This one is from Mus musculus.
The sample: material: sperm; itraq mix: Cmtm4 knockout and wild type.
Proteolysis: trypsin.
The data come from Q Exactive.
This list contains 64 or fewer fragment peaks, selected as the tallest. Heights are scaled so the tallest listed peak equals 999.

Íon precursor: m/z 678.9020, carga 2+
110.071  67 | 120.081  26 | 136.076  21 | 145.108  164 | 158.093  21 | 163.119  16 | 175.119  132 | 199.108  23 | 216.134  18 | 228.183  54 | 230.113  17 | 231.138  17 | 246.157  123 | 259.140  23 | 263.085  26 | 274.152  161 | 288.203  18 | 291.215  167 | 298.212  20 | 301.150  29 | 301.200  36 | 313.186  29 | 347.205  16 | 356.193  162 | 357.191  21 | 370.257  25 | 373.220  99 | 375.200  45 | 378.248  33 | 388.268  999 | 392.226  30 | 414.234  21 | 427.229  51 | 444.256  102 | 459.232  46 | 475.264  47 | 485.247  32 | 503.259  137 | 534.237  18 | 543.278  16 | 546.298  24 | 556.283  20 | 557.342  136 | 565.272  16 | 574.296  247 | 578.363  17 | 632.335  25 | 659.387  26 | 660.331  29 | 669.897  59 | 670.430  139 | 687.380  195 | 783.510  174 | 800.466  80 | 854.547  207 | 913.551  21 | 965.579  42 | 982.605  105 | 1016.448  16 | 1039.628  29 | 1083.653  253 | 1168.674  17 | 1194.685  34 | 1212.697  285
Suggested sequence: [iTRAQ4plex]-ETQALILAPTR
Assignment confidence: confident, 99%
Modified residues: an iTRAQ 4-plex tag on the N-terminus
Molecular formula: C57[13C]3H105N16[15N]O18
Calculated mass: 1355.7894 Da
Intensity explained: 60%
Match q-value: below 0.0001
Precursor neutral mass: 1355.789 Da
Identified fragments: 145.108 = cleaved tag | 158.093 = y_1-NH3 | 175.119 = y_1 | 199.108 = int(PT) | 230.113 = int(TQ) | 246.157 = a_1 | 259.140 = y_2-NH3 | 274.152 = b_1 | 298.212 = int(ALI) | 301.150 = int(TQA) | 313.186 = int(QAL) | 347.205 = a_2 | 356.193 = y_3-NH3 | 357.191 = b_2-H2O | 373.220 = y_3 | 375.200 = b_2 | 414.234 = int(TQAL) | 427.229 = y_4-NH3 | 444.256 = y_4 | 475.264 = a_3 | 485.247 = b_3-H2O | 503.259 = b_3 | 546.298 = a_4 | 556.283 = b_4-H2O | 557.342 = y_5 | 574.296 = b_4 | 659.387 = a_5 | 669.897 = precursor-H2O++ | 670.430 = y_6 | 687.380 = b_5 | 783.510 = y_7 | 800.466 = b_6 | 854.547 = y_8 | 913.551 = b_7 | 965.579 = y_9-NH3 | 982.605 = y_9 | 1083.653 = y_10